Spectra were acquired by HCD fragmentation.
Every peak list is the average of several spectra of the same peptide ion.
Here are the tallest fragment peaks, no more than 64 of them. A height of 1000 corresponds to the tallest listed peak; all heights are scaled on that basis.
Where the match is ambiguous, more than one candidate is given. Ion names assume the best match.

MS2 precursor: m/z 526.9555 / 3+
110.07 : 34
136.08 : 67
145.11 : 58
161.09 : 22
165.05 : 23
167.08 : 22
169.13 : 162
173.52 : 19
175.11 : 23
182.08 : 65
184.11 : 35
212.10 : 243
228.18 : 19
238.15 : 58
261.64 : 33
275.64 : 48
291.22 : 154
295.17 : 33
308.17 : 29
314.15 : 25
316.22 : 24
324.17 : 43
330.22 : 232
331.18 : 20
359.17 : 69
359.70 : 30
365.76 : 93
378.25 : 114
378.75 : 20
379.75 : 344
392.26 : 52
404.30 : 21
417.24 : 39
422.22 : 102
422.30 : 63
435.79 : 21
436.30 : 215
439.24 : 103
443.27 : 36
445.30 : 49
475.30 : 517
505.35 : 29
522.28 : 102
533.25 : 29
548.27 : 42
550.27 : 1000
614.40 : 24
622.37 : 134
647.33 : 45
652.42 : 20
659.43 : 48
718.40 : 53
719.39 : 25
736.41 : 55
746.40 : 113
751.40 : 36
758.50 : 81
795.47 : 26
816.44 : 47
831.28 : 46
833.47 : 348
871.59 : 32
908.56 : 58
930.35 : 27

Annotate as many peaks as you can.
291.22 y1
378.25 y2
475.30 y3
238.15 y3++
622.37 y4
736.41 y5
833.47 y6
417.24 y6++
308.17 b1
422.22 b3
550.27 b4
647.33 b5
746.40 b6
718.40 y5-H2O
359.70 y5-H2O++
816.44 y6-NH3
533.25 b4-NH3
522.28 a4
184.11 internal PN-CO
212.10 internal PN
359.17 internal PNF
136.08 Imm-Y
145.11 cleaved tag
719.39 y5-H2O isotope

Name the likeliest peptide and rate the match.
(+144.10)-YGGQPVPNFPSK(+144.10) (confident, 99%)

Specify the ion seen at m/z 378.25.
The peak at m/z 378.25 is assigned to y2, which represents the last 2 residues (SK), charge 1+.

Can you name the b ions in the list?
b1, b3, b4, b5 and b6.